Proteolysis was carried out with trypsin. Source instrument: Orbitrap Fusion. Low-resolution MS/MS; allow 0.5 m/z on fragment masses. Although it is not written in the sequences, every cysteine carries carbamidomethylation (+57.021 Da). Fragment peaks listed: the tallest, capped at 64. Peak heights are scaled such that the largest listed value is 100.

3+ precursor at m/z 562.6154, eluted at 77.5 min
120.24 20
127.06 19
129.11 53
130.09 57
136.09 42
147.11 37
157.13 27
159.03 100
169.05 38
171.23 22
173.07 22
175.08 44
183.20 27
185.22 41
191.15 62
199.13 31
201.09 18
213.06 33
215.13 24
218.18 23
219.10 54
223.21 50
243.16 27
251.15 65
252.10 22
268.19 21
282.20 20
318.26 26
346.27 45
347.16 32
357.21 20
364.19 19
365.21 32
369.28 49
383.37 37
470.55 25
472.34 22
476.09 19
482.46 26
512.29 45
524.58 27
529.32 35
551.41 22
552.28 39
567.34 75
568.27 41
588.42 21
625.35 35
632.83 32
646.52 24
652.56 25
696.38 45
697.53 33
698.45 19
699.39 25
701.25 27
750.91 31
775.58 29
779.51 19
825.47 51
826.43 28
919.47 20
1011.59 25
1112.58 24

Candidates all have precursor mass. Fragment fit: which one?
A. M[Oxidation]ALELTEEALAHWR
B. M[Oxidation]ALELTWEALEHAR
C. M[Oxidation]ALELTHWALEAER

Answer: B
The counts of b and y ions that match are 4 for A, 9 for B and 4 for C.

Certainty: 0.99
Interpreted peaks: y1 (175.08) | y3 (383.37) | y4 (512.29) | y5 (625.35) | y6 (696.38) | y7 (825.47) | y8 (1011.59) | y9 (1112.58) | b2 (219.10) | b11 2+ (652.56) | y1-H2O (157.13) | y3-H2O (365.21) | b2-H2O (201.09) | a2 (191.15) | Imm-W (159.03) | y7 iso1 (826.43)